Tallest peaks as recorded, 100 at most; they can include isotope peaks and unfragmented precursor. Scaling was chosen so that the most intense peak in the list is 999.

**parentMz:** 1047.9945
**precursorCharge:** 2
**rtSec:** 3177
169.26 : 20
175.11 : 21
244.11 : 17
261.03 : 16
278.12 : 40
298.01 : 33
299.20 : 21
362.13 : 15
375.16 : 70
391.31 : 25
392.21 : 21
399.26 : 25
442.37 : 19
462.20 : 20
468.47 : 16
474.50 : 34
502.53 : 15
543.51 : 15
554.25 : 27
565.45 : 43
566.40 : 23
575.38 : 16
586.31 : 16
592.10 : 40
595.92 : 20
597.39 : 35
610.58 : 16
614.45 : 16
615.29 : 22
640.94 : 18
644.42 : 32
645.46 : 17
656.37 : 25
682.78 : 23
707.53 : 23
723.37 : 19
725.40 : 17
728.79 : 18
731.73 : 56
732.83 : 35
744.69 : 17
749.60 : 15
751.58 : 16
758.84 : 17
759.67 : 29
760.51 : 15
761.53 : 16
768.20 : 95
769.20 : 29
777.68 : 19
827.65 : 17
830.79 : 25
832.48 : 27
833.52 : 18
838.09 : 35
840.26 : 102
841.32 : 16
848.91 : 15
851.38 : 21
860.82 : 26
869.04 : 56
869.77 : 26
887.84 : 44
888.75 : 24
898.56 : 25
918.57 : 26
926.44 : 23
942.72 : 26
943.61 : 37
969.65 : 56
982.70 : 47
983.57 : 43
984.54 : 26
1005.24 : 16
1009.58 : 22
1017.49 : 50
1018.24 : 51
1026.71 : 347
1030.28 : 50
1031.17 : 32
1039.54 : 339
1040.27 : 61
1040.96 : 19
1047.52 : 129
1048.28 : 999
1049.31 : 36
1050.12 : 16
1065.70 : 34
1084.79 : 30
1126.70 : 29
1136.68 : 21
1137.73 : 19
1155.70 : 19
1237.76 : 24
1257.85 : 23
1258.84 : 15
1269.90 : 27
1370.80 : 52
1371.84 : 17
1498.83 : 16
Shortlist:
1. [Carbamyl]-SLDHTKTNADAAFDYVQR	80%
Neutral mass: 2093.974 Da
Fragment annotation:
175.11	y1
565.45	y4
827.65	y6
898.56	y7
969.65	y8
1084.79	y9
1155.70	y10
1370.80	y12
1498.83	y13
869.04	y15^2+
244.11	b2
597.39	b5
725.40	b6
1126.70	b10
707.53	b6-H2O
468.47	a4
1371.84	y12 isotope

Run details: Material from Methylorubrum extorquens PA1 was analysed. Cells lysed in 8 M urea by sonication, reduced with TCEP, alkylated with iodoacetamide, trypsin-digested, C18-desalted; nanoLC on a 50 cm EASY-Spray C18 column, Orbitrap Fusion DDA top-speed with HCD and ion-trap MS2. Conditions of this sample: strain: PA1; material: bacterial cells. Cleaved with trypsin. Peptides were fragmented with HCD and the spectra were recorded on Orbitrap Fusion. Fragment m/z values are accurate only to about 0.5.